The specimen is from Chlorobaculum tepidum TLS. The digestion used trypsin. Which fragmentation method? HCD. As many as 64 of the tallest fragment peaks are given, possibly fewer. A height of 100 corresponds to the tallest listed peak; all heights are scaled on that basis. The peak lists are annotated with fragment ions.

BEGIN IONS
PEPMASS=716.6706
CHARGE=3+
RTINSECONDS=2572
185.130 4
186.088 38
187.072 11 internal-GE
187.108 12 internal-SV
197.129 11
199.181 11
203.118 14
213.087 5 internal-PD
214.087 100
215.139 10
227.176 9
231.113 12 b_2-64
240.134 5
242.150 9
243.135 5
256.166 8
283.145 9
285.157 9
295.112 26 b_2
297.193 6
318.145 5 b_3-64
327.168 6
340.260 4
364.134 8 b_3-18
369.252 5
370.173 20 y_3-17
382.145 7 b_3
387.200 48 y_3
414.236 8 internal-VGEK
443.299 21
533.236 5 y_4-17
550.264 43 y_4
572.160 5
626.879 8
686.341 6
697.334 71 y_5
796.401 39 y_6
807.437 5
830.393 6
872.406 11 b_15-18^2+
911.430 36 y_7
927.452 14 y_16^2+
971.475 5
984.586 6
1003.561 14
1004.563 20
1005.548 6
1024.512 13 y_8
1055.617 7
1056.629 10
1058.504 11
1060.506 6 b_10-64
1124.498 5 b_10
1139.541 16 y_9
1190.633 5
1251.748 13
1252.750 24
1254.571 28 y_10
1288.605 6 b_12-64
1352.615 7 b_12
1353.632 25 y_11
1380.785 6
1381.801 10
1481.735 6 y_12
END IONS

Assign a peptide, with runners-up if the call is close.
FM(ox)SVGEKVDDLDVFYPDR - 0.99
Probable co-eluting peptide: GQVAAIIIEPVAGNTGVIPAKK (3+), giving 186.088: b_2; 285.157: b_3; 443.299: y_4; 984.586: y_10; 1251.748: y_13; 1380.785: y_14